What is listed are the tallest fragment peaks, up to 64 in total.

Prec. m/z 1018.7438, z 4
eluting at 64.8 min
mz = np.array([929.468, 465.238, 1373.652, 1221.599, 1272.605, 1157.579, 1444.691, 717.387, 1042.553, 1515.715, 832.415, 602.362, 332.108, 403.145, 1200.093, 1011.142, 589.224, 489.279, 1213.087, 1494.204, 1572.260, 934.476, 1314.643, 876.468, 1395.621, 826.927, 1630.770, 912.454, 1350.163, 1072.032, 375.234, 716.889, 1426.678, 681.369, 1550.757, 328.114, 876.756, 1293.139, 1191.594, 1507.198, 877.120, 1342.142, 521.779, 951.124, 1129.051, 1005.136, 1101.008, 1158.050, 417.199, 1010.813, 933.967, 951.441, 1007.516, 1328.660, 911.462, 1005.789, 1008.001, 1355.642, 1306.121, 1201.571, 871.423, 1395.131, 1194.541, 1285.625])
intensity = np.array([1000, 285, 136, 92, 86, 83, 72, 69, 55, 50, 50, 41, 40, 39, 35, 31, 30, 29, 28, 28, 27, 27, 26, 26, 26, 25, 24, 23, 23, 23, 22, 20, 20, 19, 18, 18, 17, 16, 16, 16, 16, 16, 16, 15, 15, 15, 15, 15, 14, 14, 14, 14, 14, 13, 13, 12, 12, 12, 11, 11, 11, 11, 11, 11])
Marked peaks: 328.114 (internal PDD) | 332.108 (internal TDD) | 375.234 (y3) | 403.145 (internal ATDD) | 465.238 (y8++) | 489.279 (y4) | 521.779 (y9++) | 602.362 (y5) | 681.369 (b12++) | 716.889 (b13++) | 717.387 (y6) | 826.927 (b15++) | 832.415 (y7) | 876.468 (b16++) | 876.756 (b23+++) | 911.462 (y8-H2O) | 929.468 (y8) | 933.967 (b17++) | 934.476 (b17++ isotope) | 1007.516 (b18++) | 1010.813 (b27+++) | 1011.142 (b27+++ isotope) | 1042.553 (y9) | 1072.032 (b19++) | 1129.051 (b20++) | 1157.579 (y10) | 1213.087 (b22-NH3++) | 1221.599 (b22++) | 1272.605 (y11) | 1306.121 (b23-NH3++) | 1314.643 (b23++) | 1350.163 (b24++) | 1355.642 (y12-H2O) | 1373.652 (y12) | 1426.678 (y13-H2O) | 1444.691 (y13) | 1507.198 (b27-NH3++) | 1515.715 (b27++) | 1572.260 (b28++) | 1630.770 (y14)
Likeliest peptide: LKPPVHYNGPSK[Carbamyl]AGYVDFENGQWATDDIPDDLNSIR
Estimated confidence: 0.50
Runners-up: LK[Carbamyl]PPVHYNGPSKAGYVDFENGQWATDDIPDDLNSIR (prob. 0.30); [Carbamyl]-LKPPVHYNGPSKAGYVDFENGQWATDDIPDDLNSIR (prob. 0.05)
Taxon: Homo sapiens
Observed mass: 4070.946 Da

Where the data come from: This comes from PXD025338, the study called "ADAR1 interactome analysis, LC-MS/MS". In terms of species, the sample is from Homo sapiens. Sample conditions: strain: HEK-293T; material: cells. The proteins were cleaved with trypsin. Fragmentation was carried out by HCD, with Q Exactive as the instrument.